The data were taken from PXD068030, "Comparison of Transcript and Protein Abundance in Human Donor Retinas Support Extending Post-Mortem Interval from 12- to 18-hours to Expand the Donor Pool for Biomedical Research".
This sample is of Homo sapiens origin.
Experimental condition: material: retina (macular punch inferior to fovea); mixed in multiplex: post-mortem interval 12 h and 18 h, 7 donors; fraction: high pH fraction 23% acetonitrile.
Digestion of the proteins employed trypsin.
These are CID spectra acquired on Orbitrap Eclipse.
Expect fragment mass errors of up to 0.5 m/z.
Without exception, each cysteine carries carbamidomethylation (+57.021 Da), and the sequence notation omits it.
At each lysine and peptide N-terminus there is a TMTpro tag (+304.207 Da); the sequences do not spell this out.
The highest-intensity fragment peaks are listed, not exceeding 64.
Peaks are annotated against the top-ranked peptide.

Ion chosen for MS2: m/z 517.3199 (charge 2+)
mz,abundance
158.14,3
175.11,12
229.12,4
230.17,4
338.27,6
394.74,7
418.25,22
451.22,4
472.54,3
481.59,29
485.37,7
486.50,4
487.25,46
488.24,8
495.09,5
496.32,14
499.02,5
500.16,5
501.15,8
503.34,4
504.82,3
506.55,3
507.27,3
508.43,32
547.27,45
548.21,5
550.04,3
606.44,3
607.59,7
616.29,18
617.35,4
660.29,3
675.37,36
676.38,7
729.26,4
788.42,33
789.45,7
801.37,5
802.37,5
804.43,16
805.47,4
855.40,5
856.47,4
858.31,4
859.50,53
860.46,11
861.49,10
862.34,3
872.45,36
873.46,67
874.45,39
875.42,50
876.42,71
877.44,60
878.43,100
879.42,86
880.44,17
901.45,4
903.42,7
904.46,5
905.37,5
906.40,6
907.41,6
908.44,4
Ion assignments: 158.14 y1-NH3, 175.11 y1, 229.12 y2-NH3, 418.25 b1, 487.25 y5, 488.24 y5 13C, 508.43 parent-H2O++, 547.27 b2, 548.21 b2 13C, 616.29 y6, 617.35 y6 13C, 788.42 b5, 789.45 b5 13C, 859.50 b6, 860.46 b6 13C
Suggested sequence: LELAGAR, probability 90%
Molecular formula: C39[13C]7H81N11[15N]2O13
Error: +0.0 ppm
Share of listed intensity explained: 27%
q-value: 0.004
Source protein: Ubiquitin-associated protein 1-like (UBAP1L, F5GYI3)
Location: 153-159
Species: Homo sapiens
Measured neutral mass: 1032.625 Da